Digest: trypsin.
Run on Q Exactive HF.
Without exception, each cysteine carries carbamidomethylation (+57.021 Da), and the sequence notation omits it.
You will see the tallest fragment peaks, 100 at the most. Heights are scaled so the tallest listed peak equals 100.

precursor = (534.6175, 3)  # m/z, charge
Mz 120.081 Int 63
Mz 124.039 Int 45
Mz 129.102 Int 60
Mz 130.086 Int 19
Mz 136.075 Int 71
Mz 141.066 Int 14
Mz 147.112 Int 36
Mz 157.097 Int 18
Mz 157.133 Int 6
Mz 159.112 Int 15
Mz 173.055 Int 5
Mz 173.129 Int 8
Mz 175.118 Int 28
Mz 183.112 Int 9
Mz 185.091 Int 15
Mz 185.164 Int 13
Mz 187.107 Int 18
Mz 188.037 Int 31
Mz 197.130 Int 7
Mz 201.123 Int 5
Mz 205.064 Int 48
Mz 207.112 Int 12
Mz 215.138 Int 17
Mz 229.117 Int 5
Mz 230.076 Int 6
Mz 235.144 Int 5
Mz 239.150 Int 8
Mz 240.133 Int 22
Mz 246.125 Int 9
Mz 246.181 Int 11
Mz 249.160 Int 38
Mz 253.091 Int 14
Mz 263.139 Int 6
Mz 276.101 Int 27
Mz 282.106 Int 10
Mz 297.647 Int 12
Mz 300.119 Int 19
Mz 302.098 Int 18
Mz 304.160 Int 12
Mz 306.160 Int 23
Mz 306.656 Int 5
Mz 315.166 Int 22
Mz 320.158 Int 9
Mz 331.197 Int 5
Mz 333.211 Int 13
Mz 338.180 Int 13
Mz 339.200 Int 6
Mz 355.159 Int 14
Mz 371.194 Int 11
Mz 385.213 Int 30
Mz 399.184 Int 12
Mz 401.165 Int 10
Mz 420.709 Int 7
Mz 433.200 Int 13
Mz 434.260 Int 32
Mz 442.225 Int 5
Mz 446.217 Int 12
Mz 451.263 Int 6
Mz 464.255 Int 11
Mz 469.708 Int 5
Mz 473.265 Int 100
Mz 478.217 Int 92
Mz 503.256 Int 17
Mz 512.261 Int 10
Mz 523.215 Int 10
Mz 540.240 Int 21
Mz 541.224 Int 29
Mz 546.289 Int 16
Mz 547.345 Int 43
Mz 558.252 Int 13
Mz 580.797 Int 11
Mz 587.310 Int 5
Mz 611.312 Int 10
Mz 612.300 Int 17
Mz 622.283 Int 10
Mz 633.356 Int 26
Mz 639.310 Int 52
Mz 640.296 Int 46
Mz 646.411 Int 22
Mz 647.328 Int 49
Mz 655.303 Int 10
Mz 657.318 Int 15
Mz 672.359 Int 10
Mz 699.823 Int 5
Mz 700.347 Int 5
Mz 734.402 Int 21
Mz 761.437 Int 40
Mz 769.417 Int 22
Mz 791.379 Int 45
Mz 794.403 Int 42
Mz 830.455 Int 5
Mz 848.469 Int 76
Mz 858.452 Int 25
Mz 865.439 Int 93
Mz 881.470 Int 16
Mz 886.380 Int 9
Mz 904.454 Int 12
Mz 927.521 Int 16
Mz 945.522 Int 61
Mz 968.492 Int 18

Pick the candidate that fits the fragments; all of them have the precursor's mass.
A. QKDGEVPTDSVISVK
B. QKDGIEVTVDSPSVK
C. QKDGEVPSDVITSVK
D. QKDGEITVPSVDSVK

C, QKDGEVPSDVITSVK. Matched b and y ions: 8 for A, 3 for B, 12 for C and 6 for D.

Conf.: very strong, 99%
Fragment ions: 120.081 (b2-H2O^2+); 129.102 (y1-H2O); 130.086 (y1-NH3); 147.112 (y1); 239.150 (b2-H2O); 240.133 (b2-NH3); 246.181 (y2); 282.106 (int PSD-H2O); 300.119 (int PSD); 302.098 (int DGE); 320.158 (b6-H2O^2+); 333.211 (y3); 355.159 (b3-NH3); 399.184 (int VPSD); 401.165 (int DGEV); 434.260 (y4); 464.255 (y9-H2O^2+); 469.708 (b9-H2O^2+); 473.265 (y9^2+); 540.240 (b5-H2O); 541.224 (b5-NH3); 547.345 (y5); 558.252 (b5); 639.310 (b6-H2O); 640.296 (b6-NH3); 646.411 (y6); 657.318 (b6); 761.437 (y7); 830.455 (y8-H2O); 848.469 (y8); 927.521 (y9-H2O); 945.522 (y9)
Apparently also in the isolation window: GM[Oxidation]AFTIEER (2+, m/z 535.25): 175.118 (y1); 205.064 (b2); 276.101 (b3); 304.160 (y2); 433.200 (y3); 546.289 (y4); 794.403 (y6); 865.439 (y7)